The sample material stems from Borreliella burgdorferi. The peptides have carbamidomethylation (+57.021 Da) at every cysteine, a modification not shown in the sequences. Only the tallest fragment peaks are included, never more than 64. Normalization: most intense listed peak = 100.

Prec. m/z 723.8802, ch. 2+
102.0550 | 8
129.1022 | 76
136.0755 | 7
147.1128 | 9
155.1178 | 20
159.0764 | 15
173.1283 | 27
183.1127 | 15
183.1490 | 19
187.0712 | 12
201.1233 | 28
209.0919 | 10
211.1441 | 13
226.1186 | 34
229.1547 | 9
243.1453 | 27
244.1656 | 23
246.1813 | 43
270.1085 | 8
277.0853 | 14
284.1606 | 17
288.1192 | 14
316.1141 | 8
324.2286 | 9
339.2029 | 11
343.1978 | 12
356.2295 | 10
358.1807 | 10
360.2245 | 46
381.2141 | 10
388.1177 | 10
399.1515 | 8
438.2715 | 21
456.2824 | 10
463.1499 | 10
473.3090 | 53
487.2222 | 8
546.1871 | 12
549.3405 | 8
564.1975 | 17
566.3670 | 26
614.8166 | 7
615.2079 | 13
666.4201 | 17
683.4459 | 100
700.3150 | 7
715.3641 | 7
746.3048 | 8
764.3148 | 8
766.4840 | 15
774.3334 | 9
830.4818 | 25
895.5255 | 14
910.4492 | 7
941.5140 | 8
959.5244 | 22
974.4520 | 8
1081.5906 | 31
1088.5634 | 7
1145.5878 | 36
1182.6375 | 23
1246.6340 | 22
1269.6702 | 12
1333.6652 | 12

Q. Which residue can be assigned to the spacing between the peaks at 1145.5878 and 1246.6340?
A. The distance between the peaks is 101.0462, which fits the residue mass of threonine (T), 101.0477.

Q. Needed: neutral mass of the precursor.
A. That works out to 1445.746 Da: (m/z − 1.00728) × 2.

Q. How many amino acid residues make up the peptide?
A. The peptide has 13 residues.

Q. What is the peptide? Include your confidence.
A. LSTGEEM[Oxidation]PILNKV
P(correct): 99%

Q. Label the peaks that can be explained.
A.
683.45  y6
473.31  y4
360.22  y3
246.18  y2
1145.59  y10
1081.59  y10-64
201.12  b2
173.13  a2
243.15  int NK
566.37  int PILNK
830.48  y7
1182.64  y11-64
959.52  y8
1246.63  y11
438.27  int PILN
183.15  int PI-28
666.42  y6-17
284.16  b3-18
766.48  y7-64
183.11  b2-18
159.08  int TG
277.09  int EM[Oxidation]
288.12  int TGE
895.53  y8-64
211.14  int PI
187.07  int GE
1269.67  y12-64
1333.67  y12
343.20  y3-17
463.15  int GEEM[Oxidation]
456.28  y4-17
358.18  int M[Oxidation]PI
356.23  int LNK
324.23  int PIL
229.15  y2-17
487.22  int EM[Oxidation]PI
316.11  int GEE
102.06  immonium E
764.31  b7
270.11  int TGE-18
746.30  b7-18
941.51  y8-18
974.45  b9
614.82  y11-18^2
700.32  b7-64
715.36  precursor-17^2
910.45  b9-64
1088.56  y9